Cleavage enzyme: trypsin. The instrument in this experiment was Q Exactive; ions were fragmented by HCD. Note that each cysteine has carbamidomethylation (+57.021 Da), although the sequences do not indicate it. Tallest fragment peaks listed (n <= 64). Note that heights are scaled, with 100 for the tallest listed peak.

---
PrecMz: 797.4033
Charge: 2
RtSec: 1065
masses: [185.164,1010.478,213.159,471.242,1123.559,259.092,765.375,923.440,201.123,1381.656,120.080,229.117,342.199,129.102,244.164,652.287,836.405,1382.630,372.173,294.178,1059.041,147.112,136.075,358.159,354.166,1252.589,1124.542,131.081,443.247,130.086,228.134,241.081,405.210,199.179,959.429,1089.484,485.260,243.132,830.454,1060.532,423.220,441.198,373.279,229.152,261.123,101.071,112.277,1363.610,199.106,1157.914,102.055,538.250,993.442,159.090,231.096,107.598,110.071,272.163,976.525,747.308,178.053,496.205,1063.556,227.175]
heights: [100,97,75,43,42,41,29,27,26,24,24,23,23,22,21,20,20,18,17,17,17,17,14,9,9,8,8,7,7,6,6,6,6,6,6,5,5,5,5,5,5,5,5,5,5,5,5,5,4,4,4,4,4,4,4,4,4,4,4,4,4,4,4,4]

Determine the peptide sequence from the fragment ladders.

Precursor record: m/z 797.4033 | charge 2+ | neutral mass 1592.792 Da.

y series | from C-terminus | start H2O + H+ (19.018):
y1 147.112: +128.094 = K
y2 294.178: +147.066 = F
y3 423.220: +129.042 = E
y4 538.250: +115.030 = D
y5 652.287: +114.037 = N
y6 765.375: +113.088 = L/I
y7 836.405: +71.030 = A
y8 923.440: +87.035 = S
y9 1010.478: +87.038 = S
y10 1123.559: +113.081 = L/I
y11 1252.589: +129.030 = E
Gap from the last y ion to MH+: 341.21 = an unread stretch

Start at 1.007 (a proton) and follow the b series from the N-terminus:
b2 213.159: +212.152 = a gap that could be L/I + V
b3 342.199: +129.040 = E
b4 471.242: +129.043 = E

From these steps alone: <212.152>EELSSALNDEFK. Leu and Ile weigh the same, so both are written L.

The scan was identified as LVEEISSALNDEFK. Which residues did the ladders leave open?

212.152 Da is LV, whose residues add up to 212.152.
The peptide's calculated mass is 1592.793 Da.

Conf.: 99%
Peak assignments: 147.112 -> y1, 294.178 -> y2, 423.220 -> y3, 538.250 -> y4, 652.287 -> y5, 765.375 -> y6, 836.405 -> y7, 923.440 -> y8, 1010.478 -> y9, 1123.559 -> y10, 1252.589 -> y11, 1381.656 -> y12, 213.159 -> b2, 342.199 -> b3, 471.242 -> b4, 129.102 -> y1-H2O, 130.086 -> y1-NH3, 405.210 -> y3-H2O, 993.442 -> y9-NH3, 1363.610 -> y12-H2O, 185.164 -> a2, 443.247 -> a4, 201.123 -> int. IS, 228.134 -> int. LN, 229.117 -> int. VE, 231.096 -> int. EE-CO, 241.081 -> int. EE-H2O, 243.132 -> int. EI, 259.092 -> int. EE, 354.166 -> int. EEI-H2O, 358.159 -> int. VEE, 372.173 -> int. EEI, 102.055 -> imm. E, 120.080 -> imm. F